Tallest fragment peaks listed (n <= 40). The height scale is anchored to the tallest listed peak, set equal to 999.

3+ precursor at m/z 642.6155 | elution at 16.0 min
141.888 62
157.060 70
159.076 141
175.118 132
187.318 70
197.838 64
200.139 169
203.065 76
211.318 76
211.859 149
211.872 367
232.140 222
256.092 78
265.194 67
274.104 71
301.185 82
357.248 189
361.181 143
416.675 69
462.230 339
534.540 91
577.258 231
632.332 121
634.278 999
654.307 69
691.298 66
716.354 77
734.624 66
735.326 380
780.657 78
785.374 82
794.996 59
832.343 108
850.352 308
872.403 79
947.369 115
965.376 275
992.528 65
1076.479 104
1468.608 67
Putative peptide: AKTTQEGSSADDTGDTEGR (0.99)
Calculated monoisotopic mass: 1924.8246 Da
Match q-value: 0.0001
Protein: Transcriptional regulator ATRX (Atrx, Q61687)
Taxon: Mus musculus
Stretches of unproven order: A1-K2, T4-G7, S8-A10
Annotated peaks: 634.278 -> y6+, 735.326 -> y7+, 462.230 -> y4+, 850.352 -> y8+, 965.376 -> y9+, 577.258 -> y5+, 232.140 -> y2+, 200.139 -> b2+, 361.181 -> y3+, 159.076 -> int. SA, 175.118 -> y1+, 947.369 -> y9-H2O+, 832.343 -> y8-H2O+, 1076.479 -> b11+, 301.185 -> b3+, 785.374 -> b8-H2O+, 872.403 -> b9-H2O+, 256.092 -> int. EGS-H2O, 716.354 -> b7+, 274.104 -> int. EGS, 416.675 -> y8-H2O++

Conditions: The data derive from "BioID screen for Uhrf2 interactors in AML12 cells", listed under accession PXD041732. Sample species: Mus musculus. Sample details: strain: AML12; material: hepatocyte cell line cells; genotype: doxycycline-inducible Uhrf2-BioID; treatment: doxycycline + MG-132; dose: doxycycline 10 ug/ml, MG-132 5 uM; medium: DMEM, 10% FBS, 1% penicillin/streptomycin, 50 uM biotin; extract: streptavidin pull-down of biotinylated proteins. Cleaved with trypsin. Data acquired on Q Exactive HF.